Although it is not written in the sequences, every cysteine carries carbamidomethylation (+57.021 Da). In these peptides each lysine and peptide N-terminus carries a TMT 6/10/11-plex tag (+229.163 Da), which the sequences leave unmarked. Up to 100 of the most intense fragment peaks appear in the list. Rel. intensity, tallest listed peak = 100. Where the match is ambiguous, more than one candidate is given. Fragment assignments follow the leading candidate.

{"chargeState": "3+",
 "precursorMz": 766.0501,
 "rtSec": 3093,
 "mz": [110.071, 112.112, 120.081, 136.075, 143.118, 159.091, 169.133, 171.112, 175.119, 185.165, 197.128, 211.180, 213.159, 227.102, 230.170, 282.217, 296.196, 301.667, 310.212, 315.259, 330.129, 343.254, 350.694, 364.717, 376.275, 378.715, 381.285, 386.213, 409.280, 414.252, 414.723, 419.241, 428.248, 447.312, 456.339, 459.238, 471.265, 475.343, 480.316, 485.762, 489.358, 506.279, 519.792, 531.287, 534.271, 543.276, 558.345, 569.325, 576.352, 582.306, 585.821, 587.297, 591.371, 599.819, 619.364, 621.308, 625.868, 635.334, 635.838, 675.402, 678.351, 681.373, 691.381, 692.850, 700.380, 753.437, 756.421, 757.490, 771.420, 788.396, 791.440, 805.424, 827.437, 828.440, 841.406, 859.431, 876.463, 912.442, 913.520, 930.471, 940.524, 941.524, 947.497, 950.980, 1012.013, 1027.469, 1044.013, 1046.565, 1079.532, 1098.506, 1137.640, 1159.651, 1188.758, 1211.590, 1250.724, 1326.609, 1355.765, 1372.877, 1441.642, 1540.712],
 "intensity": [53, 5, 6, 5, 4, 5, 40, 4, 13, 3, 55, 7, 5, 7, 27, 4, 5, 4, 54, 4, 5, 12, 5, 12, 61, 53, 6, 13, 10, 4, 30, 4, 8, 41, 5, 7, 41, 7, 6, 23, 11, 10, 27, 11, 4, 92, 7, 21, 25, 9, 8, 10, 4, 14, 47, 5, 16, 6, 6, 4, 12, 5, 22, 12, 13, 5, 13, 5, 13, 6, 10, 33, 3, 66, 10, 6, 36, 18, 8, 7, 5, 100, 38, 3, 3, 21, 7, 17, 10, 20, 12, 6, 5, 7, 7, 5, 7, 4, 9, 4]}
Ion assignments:
175.119,y(1) +R
419.241,y(3) +LM
582.306,y(4) +Y
681.373,y(5) +V
841.406,y(6) +C
912.442,y(7) +A
1027.469,y(8) +D
1098.506,y(9) +A
1211.590,y(10) +L
1326.609,y(11) +D
1441.642,y(12) +D
1540.712,y(13) +V
506.279,b(2) +EF
619.364,b(3) +L
756.421,b(4) +H
378.715,b(4)++
428.248,b(5)++ +V
485.762,b(6)++ +D
543.276,b(7)++ +D
599.819,b(8)++ +L
635.334,b(9)++ +A
692.850,b(10)++ +D
534.271,b(7)-H2O++
591.371,a(3)
330.129,int VDD
110.071,imm. H
120.081,imm. F
136.075,imm. Y
230.170,tag ion
635.838,b(9)++ M+1
Putative peptide: EFLHVDDLADACVYLMR
Reliability: very high
Next best: none in contention
Modifications: only the fixed ones
Cleavages seen: 14 of 16
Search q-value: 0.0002
Source protein: GDP-L-fucose synthase (fcl, A0A6P1ZLX3)
Protein positions: 211-227
Protein's organism: Oceanidesulfovibrio marinus
Stretches of unproven order: E1-F2, L15-M16

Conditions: The sample was obtained from Oceanidesulfovibrio marinus. Sample conditions: run type: fraction series; strain: CS1; material: cells. The peptides come from proteins digested with trypsin. Spectra from Q Exactive Plus, fragmentation method HCD.